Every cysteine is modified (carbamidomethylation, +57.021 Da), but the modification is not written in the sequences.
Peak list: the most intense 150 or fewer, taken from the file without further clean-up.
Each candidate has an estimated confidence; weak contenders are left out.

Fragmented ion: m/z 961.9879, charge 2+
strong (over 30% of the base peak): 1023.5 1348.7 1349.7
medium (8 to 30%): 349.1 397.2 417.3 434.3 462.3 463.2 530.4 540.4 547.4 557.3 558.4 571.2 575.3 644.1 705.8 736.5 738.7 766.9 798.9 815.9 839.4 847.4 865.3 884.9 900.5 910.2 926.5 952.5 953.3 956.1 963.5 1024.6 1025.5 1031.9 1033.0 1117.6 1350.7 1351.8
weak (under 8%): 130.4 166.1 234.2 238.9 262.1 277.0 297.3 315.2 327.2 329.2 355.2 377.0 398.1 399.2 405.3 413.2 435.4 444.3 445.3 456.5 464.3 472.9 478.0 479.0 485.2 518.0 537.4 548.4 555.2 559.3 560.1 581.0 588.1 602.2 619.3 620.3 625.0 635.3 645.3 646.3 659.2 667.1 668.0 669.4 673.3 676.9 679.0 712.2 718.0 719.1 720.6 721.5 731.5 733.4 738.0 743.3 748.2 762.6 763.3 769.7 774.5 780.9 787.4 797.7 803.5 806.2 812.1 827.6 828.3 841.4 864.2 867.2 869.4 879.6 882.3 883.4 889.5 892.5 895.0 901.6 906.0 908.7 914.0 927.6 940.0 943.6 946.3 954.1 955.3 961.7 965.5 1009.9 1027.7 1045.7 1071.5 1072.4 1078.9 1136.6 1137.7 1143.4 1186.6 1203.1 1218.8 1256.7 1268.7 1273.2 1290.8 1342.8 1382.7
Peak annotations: 297.3: b3-H2O, 315.2: b3, 397.2: y4, 398.1: y4 isotope, 434.3: a4, 444.3: b4-H2O, 462.3: b4, 557.3: b5-H2O, 575.3: b5, 787.4: b7, 869.4: y8, 883.4: b8-NH3, 900.5: b8, 901.6: b8 isotope, 926.5: y9, 1023.5: y10, 1024.6: y10 isotope, 1136.6: y11, 1348.7: y13, 1349.7: y13 isotope
Best match: LSNFLPDLPGMIDLPGSH - fairly high
PTMs: none
Molecular formula: C87H135N21O26S
Theoretical neutral mass: 1921.9608 Da
Precursor error: +0.2 ppm
Bond coverage: 8 of 17
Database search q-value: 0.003
From protein: Mediator of RNA polymerase II transcription subunit 19 (MED19, A0JLT2)
Measured neutral mass: 1921.961 Da
Termini: one end was not made by the enzyme
Order not fixed by the main ion series: L1-N3, P6-D7, M11-L14, P15-H18

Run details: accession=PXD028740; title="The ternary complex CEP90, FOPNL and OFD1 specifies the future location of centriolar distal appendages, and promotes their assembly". Organism: Homo sapiens. The sample: strain: HEK293 Flp-In T-REx; material: centrosome-nucleus complexes; extract: streptavidin pull-down (BioID). Protein cleavage by trypsin. The fragmentation method was CID, and the measurements were made on Orbitrap Fusion. Low-resolution MS/MS; allow 0.5 m/z on fragment masses.